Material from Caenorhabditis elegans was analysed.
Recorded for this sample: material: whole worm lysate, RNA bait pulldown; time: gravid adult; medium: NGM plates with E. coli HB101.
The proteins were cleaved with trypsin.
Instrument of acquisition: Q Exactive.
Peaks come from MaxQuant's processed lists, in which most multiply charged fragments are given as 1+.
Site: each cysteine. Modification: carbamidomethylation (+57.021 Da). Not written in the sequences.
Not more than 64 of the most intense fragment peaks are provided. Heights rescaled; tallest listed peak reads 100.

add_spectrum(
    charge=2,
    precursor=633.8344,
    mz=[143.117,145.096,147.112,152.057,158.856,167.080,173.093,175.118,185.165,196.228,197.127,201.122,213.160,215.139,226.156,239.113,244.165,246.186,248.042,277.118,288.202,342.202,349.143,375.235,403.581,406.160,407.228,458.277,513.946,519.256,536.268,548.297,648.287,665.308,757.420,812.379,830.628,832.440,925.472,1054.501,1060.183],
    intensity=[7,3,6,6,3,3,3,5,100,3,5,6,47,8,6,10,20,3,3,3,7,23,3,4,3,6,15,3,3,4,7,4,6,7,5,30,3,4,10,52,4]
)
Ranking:
- LVELFEEYPK (confidence 0.99)
Precursor mass error: -0.1 ppm
Cleavages seen: 8 of 9
Taxon: Caenorhabditis elegans
Neutral mass: 1265.654 Da
Matched peaks: a2 185.165, y8 1054.501, b2 213.160, y6 812.379, b3 342.202, y2 244.165, y3 407.228, y7 925.472, y5 665.308, y4 536.268, y1 147.112, y2-H2O 226.156, y5-NH3 648.287, FEE internal 406.160, FE internal 277.118